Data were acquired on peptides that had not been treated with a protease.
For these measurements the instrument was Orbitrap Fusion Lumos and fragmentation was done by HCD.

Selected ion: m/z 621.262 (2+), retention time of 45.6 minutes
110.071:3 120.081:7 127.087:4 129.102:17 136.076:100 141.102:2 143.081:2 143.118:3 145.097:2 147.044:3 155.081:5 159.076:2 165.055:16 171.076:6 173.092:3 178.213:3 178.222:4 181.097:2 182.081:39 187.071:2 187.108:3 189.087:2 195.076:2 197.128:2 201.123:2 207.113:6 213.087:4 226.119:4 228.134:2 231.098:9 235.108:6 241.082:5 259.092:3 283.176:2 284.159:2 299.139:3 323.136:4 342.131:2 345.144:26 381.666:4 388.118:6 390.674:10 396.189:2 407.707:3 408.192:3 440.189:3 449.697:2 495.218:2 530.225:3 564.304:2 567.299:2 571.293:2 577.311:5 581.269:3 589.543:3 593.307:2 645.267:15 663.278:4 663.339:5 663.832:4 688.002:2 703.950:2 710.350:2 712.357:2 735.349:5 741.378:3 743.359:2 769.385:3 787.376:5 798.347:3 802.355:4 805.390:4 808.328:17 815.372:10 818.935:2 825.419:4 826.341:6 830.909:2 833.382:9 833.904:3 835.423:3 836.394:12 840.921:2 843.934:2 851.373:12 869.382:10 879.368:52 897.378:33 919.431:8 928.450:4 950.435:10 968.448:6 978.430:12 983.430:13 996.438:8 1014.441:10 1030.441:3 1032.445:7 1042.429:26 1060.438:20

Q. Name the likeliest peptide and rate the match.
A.
#1 EEM[Oxidation]TRYAYY, probability 0.99

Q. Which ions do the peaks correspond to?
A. 136.076 (immonium Y), 182.081 (y1), 207.113 (internal YA-CO), 231.098 (a2), 235.108 (internal YA), 241.082 (b2-H2O), 259.092 (b2), 323.136 (b5-H2O^2), 342.131 (b3-CH4SO), 345.144 (y2), 388.118 (b3-H2O), 440.189 (b7-H2O^2), 645.267 (b5-H2O), 663.278 (b5), 735.349 (y5), 798.347 (a6), 808.328 (b6-H2O), 826.341 (b6), 833.382 (b7-CH4SO), 836.394 (y6), 869.382 (a7), 879.368 (b7-H2O), 897.378 (b7), 919.431 (y7-CH4SO), 983.430 (y7), 996.438 (b8-CH4SO), 1032.445 (a8), 1042.429 (b8-H2O), 1060.438 (b8)

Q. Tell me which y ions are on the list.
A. y1, y2, y5, y6 and y7.

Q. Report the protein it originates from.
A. Phosphatidylcholine translocator ABCB4 (ABCB4, P21439), residues 111 to 119.

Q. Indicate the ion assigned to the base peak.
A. The ion immonium Y gives the peak at m/z 136.076; it corresponds to the immonium ion of tyrosine.

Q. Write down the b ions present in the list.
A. b2, b5, b6, b7 and b8.